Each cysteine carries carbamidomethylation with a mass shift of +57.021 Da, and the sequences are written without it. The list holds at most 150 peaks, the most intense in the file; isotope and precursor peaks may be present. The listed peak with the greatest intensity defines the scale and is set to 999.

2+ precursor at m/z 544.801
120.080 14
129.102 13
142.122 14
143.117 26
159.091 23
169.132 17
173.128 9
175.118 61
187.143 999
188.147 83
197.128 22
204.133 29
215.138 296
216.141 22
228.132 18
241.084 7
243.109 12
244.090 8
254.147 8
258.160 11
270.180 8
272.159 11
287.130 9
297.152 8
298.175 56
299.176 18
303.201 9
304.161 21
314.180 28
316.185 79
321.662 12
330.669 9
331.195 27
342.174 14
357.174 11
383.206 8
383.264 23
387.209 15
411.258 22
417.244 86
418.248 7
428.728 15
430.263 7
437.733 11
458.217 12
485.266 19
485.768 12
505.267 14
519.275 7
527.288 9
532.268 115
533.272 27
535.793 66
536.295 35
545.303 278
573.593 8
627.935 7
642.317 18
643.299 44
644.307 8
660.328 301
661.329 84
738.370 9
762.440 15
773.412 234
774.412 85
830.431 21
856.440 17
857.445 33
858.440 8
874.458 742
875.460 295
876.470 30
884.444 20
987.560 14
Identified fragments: 175.118 [y1] | 304.161 [y2] | 417.244 [y3] | 532.268 [y4] | 660.328 [y5] | 330.669 [y5²⁺] | 773.412 [y6] | 387.209 [y6²⁺] | 874.458 [y7] | 437.733 [y7²⁺] | 215.138 [b2] | 316.185 [b3] | 287.130 [y2-NH3] | 642.317 [y5-H2O] | 643.299 [y5-NH3] | 321.662 [y5-H2O²⁺] | 856.440 [y7-H2O] | 428.728 [y7-H2O²⁺] | 485.266 [y8-H2O²⁺] | 197.128 [b2-H2O] | 298.175 [b3-H2O] | 411.258 [b4-H2O] | 187.143 [a2] | 535.793 [prec-H2O²⁺] | 244.090 [int. QD] | 357.174 [int. LQD] | 188.147 [a2 isotope] | 216.141 [b2 isotope] | 299.176 [b3-H2O isotope] | 418.248 [y3 isotope] | 485.768 [y8-H2O²⁺ isotope] | 533.272 [y4 isotope] | 536.295 [prec-H2O²⁺ isotope] | 644.307 [y5-NH3 isotope] | 661.329 [y5 isotope] | 774.412 [y6 isotope] | 875.460 [y7 isotope] | 876.470 [y7 2nd isotope]
Proposed sequence: TLTLQDLER
Assignment confidence: 0.99
Explained intensity: 83%
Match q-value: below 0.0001
Taxon: Caenorhabditis elegans

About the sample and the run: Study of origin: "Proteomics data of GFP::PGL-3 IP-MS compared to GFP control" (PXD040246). Taxon: Caenorhabditis elegans. Experimental condition: material: embryos; treatment: heat stress (26 °C); extract: GFP-Trap immunoprecipitation. Protease for the digest: trypsin. Recorded with HCD fragmentation (instrument: Orbitrap Exploris 480).